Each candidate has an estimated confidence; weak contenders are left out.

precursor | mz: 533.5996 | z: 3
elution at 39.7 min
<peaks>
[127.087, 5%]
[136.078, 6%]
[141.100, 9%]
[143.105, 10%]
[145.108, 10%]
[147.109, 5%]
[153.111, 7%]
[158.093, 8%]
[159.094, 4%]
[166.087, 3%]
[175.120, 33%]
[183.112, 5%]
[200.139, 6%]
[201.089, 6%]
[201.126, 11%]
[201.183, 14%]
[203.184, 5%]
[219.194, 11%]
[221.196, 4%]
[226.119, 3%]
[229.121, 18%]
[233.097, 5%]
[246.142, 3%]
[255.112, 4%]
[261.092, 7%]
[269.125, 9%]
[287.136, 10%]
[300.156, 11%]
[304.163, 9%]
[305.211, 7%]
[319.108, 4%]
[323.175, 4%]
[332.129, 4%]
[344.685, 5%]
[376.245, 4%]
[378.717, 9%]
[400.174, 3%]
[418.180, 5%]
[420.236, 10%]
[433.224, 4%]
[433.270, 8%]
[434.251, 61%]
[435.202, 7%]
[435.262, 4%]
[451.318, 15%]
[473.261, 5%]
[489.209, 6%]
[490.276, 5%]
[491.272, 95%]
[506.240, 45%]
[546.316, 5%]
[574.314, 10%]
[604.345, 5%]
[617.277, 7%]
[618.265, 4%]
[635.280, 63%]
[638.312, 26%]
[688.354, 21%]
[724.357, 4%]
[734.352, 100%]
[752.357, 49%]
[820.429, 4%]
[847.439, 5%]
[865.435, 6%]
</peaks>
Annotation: {"175.120": "y(1)", "304.163": "y(2)", "435.202": "y(3)", "506.240": "y(4)", "635.280": "y(5)", "734.352": "y(6)", "847.439": "y(7)", "434.251": "b(1)", "491.272": "b(2)", "638.312": "b(3)", "752.357": "b(4)", "865.435": "b(5)", "158.093": "y(1)-17", "287.136": "y(2)-17", "418.180": "y(3)-17", "489.209": "y(4)-17", "617.277": "y(5)-18", "618.265": "y(5)-17", "473.261": "b(2)-18", "574.314": "b(3)-64", "688.354": "b(4)-64", "724.357": "a(4)", "201.089": "internal EA", "233.097": "internal ME-28", "261.092": "internal ME", "300.156": "internal VEA", "319.108": "internal GM[Oxidation]N", "332.129": "internal EAM", "305.211": "cleaved tag"}
Putative peptide: [iTRAQ8plex]-EGM[Oxidation]NIVEAMER
Match confidence: 0.99
Mods: an iTRAQ 8-plex tag on the N-terminus and oxidation on M3; Chemical formula: C58[13C]7H111N18[15N]O23S2; Calculated mass: 1597.7747 Da; Mass error: +1.4 ppm; Share of listed intensity explained: 73%; Bond coverage: 10 of 10; Source protein: Peptidyl-prolyl cis-trans isomerase A (PPIA, P62937); Measured neutral mass: 1597.777 Da; Order taken from the database: none

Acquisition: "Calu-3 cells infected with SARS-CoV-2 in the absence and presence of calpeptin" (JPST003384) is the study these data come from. organism=Homo sapiens. Conditions of this sample: strain: Calu-3; material: cells. Digestion of the proteins employed trypsin. MS used: TripleTOF 5600.